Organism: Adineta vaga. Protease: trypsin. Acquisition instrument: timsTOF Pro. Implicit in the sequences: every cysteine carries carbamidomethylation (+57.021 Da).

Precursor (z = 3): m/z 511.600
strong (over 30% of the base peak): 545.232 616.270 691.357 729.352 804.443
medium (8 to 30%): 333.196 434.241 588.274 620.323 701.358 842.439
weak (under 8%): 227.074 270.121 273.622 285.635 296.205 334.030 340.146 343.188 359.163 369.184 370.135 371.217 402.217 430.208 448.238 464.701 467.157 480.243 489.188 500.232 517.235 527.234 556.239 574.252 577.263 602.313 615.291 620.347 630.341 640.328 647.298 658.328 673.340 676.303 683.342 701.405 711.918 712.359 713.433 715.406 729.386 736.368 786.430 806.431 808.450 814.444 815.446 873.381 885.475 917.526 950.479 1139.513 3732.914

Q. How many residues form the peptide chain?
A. 13 amino acid residues.

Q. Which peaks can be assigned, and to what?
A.
ion	m/z
b6	616.270
b7	729.352
y5	691.357
b5	545.232
y6	804.443
a7	701.358
y4	620.323
y3	434.241
a6	588.274
b8	842.439
y2	333.196
b4	430.208
y4-H2O	602.313
y7	917.526
y6-H2O	786.430
b9-H2O(2+)	448.238
a8	814.444
a5	517.235

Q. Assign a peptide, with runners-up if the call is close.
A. {"SRGEDAIIAWTWK": "secure"}

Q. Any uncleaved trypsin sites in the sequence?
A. Uncut after R2; total 1.

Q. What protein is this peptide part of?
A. Uncharacterized protein (IZO911_LOCUS13736, A0A818J2P3, Adineta steineri), residues 150 to 162; the same sequence is also encoded elsewhere (other genes: 8).

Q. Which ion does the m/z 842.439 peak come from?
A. Ion: b8. m/z: 842.439. Corresponds to the first 8 residues (SRGEDAII), charge 1+.